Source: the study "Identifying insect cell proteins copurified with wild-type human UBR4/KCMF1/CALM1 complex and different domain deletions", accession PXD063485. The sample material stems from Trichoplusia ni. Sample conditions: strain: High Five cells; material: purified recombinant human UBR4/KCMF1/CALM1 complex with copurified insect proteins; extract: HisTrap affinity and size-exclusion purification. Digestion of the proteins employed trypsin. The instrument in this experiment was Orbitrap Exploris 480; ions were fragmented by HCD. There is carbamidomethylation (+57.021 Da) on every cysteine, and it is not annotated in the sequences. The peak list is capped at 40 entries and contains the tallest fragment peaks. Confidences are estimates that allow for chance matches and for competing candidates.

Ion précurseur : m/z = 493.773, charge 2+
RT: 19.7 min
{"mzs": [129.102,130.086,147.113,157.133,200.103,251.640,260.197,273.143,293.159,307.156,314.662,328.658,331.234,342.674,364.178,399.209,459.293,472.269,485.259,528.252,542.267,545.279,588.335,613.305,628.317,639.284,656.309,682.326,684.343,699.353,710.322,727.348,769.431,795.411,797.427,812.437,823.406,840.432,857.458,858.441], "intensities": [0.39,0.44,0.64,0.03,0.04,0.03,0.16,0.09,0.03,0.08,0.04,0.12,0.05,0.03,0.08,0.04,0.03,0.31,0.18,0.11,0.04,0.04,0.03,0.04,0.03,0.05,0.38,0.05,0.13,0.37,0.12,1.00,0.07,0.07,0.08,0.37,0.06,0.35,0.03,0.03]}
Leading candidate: [Carbamyl]-AQREQAIK (prob. 0.70); or another sequence or form (prob. 0.30)
Precursor neutral mass: 985.531 Da
Ions assigned:
- y1-H2O, 129.102
- y1-NH3, 130.086
- y1, 147.113
- QA internal, 200.103
- y2, 260.197
- b5²⁺, 328.658
- y3, 331.234
- b6²⁺, 364.178
- b3, 399.209
- y4, 459.293
- prec-NH3²⁺, 485.259
- b4, 528.252
- QREQ internal, 542.267
- y5, 588.335
- a5, 628.317
- b5-NH3, 639.284
- b5, 656.309
- a6, 699.353
- b6-NH3, 710.322
- b6, 727.348
- a7, 812.437
- b7-NH3, 823.406
- b7, 840.432